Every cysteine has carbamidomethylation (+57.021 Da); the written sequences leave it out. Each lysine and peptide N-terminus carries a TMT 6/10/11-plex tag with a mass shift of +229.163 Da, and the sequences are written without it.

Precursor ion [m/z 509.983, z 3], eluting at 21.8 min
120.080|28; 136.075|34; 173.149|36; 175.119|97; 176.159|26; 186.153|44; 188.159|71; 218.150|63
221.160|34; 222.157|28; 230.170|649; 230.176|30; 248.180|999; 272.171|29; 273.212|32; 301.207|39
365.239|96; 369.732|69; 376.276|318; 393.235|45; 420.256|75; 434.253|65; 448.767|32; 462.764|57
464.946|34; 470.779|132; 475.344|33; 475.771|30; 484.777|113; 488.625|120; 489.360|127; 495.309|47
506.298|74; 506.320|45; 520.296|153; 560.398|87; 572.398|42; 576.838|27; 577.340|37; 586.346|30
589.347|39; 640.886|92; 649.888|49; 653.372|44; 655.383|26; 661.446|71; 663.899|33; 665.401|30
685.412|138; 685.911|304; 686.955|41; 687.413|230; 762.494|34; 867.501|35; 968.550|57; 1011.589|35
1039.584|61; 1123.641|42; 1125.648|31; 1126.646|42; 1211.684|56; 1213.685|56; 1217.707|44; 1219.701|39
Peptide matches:
- ICPLPGTALK, 0.90
Formula: C64[13C]8H124N14[15N]2O17S
Monoisotopic mass: 1526.9260 Da
Bonds covered: 4 of 9
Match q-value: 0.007
Neutral mass: 1526.927 Da
Ion assignments:
230.170	cleaved tag
376.276	y1+
489.360	y2+
560.398	y3+
661.446	y4+
867.501	b6+
968.550	b7+
1011.589	a8+
1039.584	b8+

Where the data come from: The sample derives from Rattus norvegicus. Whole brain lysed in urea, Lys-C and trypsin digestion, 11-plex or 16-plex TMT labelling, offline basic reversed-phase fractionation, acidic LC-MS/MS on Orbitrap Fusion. Sample conditions: material: whole brain. Proteins were proteolysed with trypsin. Fragment spectra were generated by HCD and measured on Orbitrap Fusion.